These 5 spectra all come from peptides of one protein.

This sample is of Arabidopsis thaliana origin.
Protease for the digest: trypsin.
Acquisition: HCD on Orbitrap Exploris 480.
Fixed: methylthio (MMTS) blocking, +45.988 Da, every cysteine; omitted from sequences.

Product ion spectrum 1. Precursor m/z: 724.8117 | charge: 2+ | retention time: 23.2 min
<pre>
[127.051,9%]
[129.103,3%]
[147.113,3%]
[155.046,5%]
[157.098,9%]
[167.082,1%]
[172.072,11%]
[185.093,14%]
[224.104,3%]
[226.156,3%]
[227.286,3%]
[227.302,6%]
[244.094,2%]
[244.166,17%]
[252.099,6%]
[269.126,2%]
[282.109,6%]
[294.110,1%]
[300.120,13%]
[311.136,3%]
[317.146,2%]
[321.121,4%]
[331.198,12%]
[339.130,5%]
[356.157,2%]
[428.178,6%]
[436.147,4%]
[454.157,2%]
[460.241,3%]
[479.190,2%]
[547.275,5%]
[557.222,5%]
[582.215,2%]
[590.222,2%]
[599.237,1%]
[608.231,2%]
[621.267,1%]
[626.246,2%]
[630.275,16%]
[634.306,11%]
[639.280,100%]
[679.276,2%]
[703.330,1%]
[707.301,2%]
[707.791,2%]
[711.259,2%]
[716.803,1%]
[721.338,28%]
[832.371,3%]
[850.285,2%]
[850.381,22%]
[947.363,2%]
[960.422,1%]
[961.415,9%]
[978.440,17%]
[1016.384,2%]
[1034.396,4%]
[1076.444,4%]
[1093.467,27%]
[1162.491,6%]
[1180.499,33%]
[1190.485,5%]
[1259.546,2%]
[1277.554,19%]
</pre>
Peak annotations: [(147.11, "y1"), (244.17, "y2"), (331.20, "y3"), (460.24, "y4"), (547.28, "y5"), (634.31, "y6"), (721.34, "y7"), (850.38, "y8"), (978.44, "y9"), (1093.47, "y10"), (1180.50, "y11"), (1277.55, "y12"), (639.28, "y12++"), (172.07, "b2"), (269.13, "b3"), (356.16, "b4"), (129.10, "y1-H2O"), (226.16, "y2-H2O"), (703.33, "y7-H2O"), (832.37, "y8-H2O"), (960.42, "y9-H2O"), (961.42, "y9-NH3"), (1076.44, "y10-NH3"), (1162.49, "y11-H2O"), (1259.55, "y12-H2O"), (630.28, "y12-H2O++"), (155.05, "b2-NH3"), (252.10, "b3-NH3"), (339.13, "b4-NH3"), (454.16, "b5-NH3"), (582.22, "b6-NH3"), (711.26, "b7-NH3"), (157.10, "int. PS-CO"), (167.08, "int. PS-H2O"), (185.09, "int. PS"), (244.09, "int. DQ"), (282.11, "int. PSD-H2O"), (300.12, "int. PSD"), (428.18, "int. PSDQ"), (557.22, "int. PSDQE")]
Suggested sequence: GNPSDQESSSESPK (very high)

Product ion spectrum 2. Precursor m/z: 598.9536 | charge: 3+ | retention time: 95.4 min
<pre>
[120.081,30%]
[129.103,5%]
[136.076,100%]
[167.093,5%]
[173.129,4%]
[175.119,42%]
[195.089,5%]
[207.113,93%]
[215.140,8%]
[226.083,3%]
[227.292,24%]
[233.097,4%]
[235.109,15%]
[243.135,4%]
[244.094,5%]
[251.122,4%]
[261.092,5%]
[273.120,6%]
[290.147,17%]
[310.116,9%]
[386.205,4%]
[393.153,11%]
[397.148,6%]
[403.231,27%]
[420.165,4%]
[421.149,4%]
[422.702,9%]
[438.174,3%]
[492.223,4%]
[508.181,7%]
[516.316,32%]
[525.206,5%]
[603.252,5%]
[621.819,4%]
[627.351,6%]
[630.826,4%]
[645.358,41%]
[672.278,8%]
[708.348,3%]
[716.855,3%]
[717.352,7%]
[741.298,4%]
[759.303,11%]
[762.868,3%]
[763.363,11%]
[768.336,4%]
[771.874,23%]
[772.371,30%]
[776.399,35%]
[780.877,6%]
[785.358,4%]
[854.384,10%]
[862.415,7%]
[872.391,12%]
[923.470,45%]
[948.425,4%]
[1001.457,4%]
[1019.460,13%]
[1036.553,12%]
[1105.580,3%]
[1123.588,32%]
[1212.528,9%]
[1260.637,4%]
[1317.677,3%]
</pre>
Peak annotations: [(175.12, "y1"), (290.15, "y2"), (403.23, "y3"), (516.32, "y4"), (645.36, "y5"), (776.40, "y6"), (923.47, "y7"), (1036.55, "y8"), (1123.59, "y9"), (1260.64, "y10"), (630.83, "y10++"), (1317.68, "y11"), (716.86, "y12++"), (780.88, "y13++"), (862.42, "y14++"), (235.11, "b2"), (672.28, "b6"), (759.30, "b7"), (872.39, "b8"), (1019.46, "b9"), (273.12, "y2-NH3"), (386.21, "y3-NH3"), (627.35, "y5-H2O"), (1105.58, "y9-H2O"), (621.82, "y10-H2O++"), (771.87, "y13-H2O++"), (772.37, "y13-NH3++"), (741.30, "b7-H2O"), (854.38, "b8-H2O"), (1001.46, "b9-H2O"), (207.11, "a2"), (167.09, "int. GH-CO"), (195.09, "int. GH"), (215.14, "int. EL-CO"), (233.10, "int. ME-CO"), (243.14, "int. EL"), (244.09, "int. QD"), (261.09, "int. ME"), (310.12, "int. DGH"), (397.15, "int. DGHS"), (438.17, "int. QDGH"), (120.08, "Imm-F"), (136.08, "Imm-Y")]
Suggested sequence: AYQDGHSIFMELIDR (very high)

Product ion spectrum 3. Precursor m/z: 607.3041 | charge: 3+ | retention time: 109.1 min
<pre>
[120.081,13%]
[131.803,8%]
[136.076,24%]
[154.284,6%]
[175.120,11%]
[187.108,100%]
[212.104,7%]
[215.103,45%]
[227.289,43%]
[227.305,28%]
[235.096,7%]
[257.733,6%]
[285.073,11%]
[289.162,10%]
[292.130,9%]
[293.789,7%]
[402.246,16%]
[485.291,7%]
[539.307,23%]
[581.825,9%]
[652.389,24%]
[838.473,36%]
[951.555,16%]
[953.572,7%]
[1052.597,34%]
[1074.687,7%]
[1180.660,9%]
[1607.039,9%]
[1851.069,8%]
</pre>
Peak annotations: [(175.12, "y1"), (289.16, "y2"), (402.25, "y3"), (539.31, "y4"), (652.39, "y5"), (838.47, "y6"), (951.56, "y7"), (1052.60, "y8"), (1180.66, "y9"), (215.10, "b2"), (581.83, "y9-H2O++"), (187.11, "a2"), (292.13, "int. YQ"), (136.08, "Imm-Y")]
Suggested sequence: DVLCYQTLWLHLNR (very high)

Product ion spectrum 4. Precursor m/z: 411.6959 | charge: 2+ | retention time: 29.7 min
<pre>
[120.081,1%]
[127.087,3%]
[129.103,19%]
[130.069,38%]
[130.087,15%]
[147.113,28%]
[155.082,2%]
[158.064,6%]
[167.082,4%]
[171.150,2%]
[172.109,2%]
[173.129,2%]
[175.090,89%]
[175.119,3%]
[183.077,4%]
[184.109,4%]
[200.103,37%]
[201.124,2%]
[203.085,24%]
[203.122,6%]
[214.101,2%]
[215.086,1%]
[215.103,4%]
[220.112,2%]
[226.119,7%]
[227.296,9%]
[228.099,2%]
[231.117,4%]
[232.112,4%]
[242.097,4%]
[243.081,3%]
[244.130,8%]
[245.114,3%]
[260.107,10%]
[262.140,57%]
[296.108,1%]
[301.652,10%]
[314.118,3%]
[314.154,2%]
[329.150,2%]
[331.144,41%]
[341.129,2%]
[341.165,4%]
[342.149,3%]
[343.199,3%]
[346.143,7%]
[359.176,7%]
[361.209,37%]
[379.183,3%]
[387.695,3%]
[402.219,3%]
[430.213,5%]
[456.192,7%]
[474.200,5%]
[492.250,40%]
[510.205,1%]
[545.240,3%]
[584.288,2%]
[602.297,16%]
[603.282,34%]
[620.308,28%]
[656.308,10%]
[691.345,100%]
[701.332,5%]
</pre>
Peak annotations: [(147.11, "y1"), (262.14, "y2"), (361.21, "y3"), (492.25, "y4"), (620.31, "y5"), (691.35, "y6"), (203.09, "b2"), (331.14, "b3"), (129.10, "y1-H2O"), (130.09, "y1-NH3"), (244.13, "y2-H2O"), (245.11, "y2-NH3"), (343.20, "y3-H2O"), (602.30, "y5-H2O"), (603.28, "y5-NH3"), (301.65, "y5-H2O++"), (314.12, "b3-NH3"), (175.09, "a2"), (172.11, "int. AQ-CO"), (200.10, "int. AQ"), (203.12, "int. MV-CO"), (215.10, "int. VD"), (231.12, "int. MV"), (232.11, "int. QM-CO"), (260.11, "int. QM"), (346.14, "int. MVD"), (359.18, "int. QMV"), (430.21, "int. AQMV"), (474.20, "int. QMVD")]
Suggested sequence: MAQMVDK (very high)

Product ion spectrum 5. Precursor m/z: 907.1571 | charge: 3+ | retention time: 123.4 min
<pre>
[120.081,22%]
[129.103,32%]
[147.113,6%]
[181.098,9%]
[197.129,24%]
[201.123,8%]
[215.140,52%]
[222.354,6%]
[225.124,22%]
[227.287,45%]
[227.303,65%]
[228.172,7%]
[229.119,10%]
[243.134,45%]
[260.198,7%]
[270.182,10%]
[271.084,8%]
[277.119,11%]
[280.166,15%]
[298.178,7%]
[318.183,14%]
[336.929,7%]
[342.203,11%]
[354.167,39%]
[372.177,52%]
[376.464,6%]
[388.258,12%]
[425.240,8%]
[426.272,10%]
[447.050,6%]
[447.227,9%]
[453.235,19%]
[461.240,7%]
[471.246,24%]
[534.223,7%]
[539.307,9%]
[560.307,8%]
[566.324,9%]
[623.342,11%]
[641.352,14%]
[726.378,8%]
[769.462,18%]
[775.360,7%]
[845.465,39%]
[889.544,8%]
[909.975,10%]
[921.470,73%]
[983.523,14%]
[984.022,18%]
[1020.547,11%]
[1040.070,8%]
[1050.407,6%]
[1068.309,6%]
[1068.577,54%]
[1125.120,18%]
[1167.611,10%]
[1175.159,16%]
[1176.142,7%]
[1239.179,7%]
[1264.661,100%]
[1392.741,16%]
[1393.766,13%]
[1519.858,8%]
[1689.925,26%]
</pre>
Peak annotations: [(147.11, "y1"), (260.20, "y2"), (388.26, "y3"), (921.47, "y8"), (461.24, "y8++"), (1020.55, "y9"), (1167.61, "y10"), (1264.66, "y11"), (1689.93, "y15"), (845.47, "y15++"), (983.52, "y17++"), (1040.07, "y18++"), (1068.58, "y19++"), (1125.12, "y20++"), (1239.18, "y22++"), (243.13, "b2"), (372.18, "b3"), (471.25, "b4"), (641.35, "b6"), (129.10, "y1-H2O"), (225.12, "b2-H2O"), (354.17, "b3-H2O"), (453.24, "b4-H2O"), (566.32, "b5-H2O"), (623.34, "b6-H2O"), (215.14, "a2"), (197.13, "int. VP"), (201.12, "int. TV"), (228.17, "int. VK"), (229.12, "int. EV"), (270.18, "int. VLG"), (277.12, "int. FE"), (280.17, "int. PTV-H2O"), (298.18, "int. PTV"), (318.18, "int. GLF"), (342.20, "int. LEV"), (426.27, "int. PTVK"), (447.23, "int. GLFE"), (534.22, "int. PSFSD"), (120.08, "Imm-F"), (984.02, "y17++ 13C")]
Suggested sequence: ELEVLGLFEPTVKPFVPSFSDQLK (very high)

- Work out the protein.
  Probable disease resistance protein At5g45510 (At5g45510, Q8VZC7).

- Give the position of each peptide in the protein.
  MAQMVDK (58-64), DVLCYQTLWLHLNR (69-82), GNPSDQESSSESPK (443-456), AYQDGHSIFMELIDR (523-537), ELEVLGLFEPTVKPFVPSFSDQLK (630-653).

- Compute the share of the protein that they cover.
  74 of the 1222 residues, or 6%.